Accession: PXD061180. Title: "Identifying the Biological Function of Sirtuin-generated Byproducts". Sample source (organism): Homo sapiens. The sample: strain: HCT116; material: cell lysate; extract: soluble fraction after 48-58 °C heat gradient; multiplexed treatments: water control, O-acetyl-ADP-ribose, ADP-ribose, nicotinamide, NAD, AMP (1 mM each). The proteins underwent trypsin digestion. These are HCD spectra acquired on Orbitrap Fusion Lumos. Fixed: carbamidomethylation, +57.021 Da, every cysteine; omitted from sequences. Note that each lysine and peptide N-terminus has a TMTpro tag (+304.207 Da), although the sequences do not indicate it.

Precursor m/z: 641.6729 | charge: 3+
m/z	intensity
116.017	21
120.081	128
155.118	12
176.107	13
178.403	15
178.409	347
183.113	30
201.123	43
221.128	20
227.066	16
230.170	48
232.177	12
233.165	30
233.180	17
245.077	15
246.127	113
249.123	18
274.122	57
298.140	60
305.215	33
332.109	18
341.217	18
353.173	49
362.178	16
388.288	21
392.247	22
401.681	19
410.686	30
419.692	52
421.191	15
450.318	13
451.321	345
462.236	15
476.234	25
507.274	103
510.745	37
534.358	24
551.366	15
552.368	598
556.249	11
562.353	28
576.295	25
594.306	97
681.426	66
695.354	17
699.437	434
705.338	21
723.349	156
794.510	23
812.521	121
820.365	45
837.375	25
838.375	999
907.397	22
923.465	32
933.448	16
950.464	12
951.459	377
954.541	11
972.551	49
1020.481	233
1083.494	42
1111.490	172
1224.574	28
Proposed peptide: SDSEDICLFTK - 0.99
Mods: only the fixed ones
Formula: C71[13C]14H137N15[15N]4O28S
Monoisotopic mass: 1921.9952 Da
Error: +0.9 ppm
Intensity explained: 77%
Neutral mass: 1921.997 Da
Residues the ladder does not order: none
Peak labels: 120.081: immonium F; 221.128: int(FT-28); 227.066: int(ED-18); 245.077: int(ED); 246.127: int(IC-28); 249.123: int(FT); 274.122: int(IC); 305.215: intact tag; 332.109: int(DSE); 341.217: y3-18(2+); 392.247: b1; 421.191: int(CLF); 451.321: y1; 507.274: b2; 534.358: y2-18; 552.368: y2; 576.295: b3-18; 594.306: b3; 681.426: y3-18; 695.354: a4; 699.437: y3; 705.338: b4-18; 723.349: b4; 794.510: y4-18; 812.521: y4; 820.365: b5-18; 838.375: b5; 923.465: a6; 933.448: b6-18; 951.459: b6; 954.541: y5-18; 972.551: y5; 1083.494: a7; 1111.490: b7; 1224.574: b8